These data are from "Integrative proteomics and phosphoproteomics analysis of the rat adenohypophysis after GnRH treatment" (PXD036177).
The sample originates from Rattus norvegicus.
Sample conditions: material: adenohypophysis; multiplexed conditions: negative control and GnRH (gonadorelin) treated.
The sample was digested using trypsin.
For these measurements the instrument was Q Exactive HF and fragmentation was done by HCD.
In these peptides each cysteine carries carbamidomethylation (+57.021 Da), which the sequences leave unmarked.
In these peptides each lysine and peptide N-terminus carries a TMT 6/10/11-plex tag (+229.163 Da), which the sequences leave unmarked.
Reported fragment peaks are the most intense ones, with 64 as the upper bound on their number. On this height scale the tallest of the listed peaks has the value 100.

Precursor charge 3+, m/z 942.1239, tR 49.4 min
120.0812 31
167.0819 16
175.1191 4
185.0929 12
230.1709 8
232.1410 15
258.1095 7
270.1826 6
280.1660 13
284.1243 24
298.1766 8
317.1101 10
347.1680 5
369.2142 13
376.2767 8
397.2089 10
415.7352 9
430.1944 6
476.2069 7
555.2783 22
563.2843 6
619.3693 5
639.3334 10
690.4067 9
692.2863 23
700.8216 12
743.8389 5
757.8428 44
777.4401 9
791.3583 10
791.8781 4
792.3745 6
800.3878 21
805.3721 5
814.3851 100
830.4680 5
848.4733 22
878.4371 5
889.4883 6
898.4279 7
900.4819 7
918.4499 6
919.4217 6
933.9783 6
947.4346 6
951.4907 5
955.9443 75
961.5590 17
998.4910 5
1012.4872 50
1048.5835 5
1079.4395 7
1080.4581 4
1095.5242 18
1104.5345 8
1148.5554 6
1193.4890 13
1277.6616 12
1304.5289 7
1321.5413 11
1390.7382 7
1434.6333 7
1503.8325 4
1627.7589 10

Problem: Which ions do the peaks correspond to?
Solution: 175.12 [y1+ +R] | 232.14 [y2+ +G] | 347.17 [y3+ +D] | 476.21 [y4+ +E] | 692.29 [y6+ +SE] | 791.36 [y7+ +V] | 919.42 [y8+ +Q] | 1079.44 [y9+ +C] | 1193.49 [y10+ +N] | 1321.54 [y11+ +Q] | 1434.63 [y12+ +L] | 619.37 [b3+ +ELF] | 690.41 [b4+ +A] | 777.44 [b5+ +S] | 848.47 [b6+ +A] | 961.56 [b7+ +L] | 1048.58 [b8+ +S] | 1277.66 [b10+ +ND] | 1390.74 [b11+ +L] | 1503.83 [b12+ +L] | 1304.53 [y11-NH3+] | 830.47 [b6-H2O+] | 317.11 [internal-SND] | 430.19 [internal-LSND] | 120.08 [Imm-F] | 230.17 [cleaved tag]

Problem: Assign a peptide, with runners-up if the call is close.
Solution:
1. ELFASALSNDLLQNCQVSEEDGR - 99%

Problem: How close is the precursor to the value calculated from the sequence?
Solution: Error -1.7 ppm vs. calculated m/z 942.1255.

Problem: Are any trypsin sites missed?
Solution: Missed cleavages: none.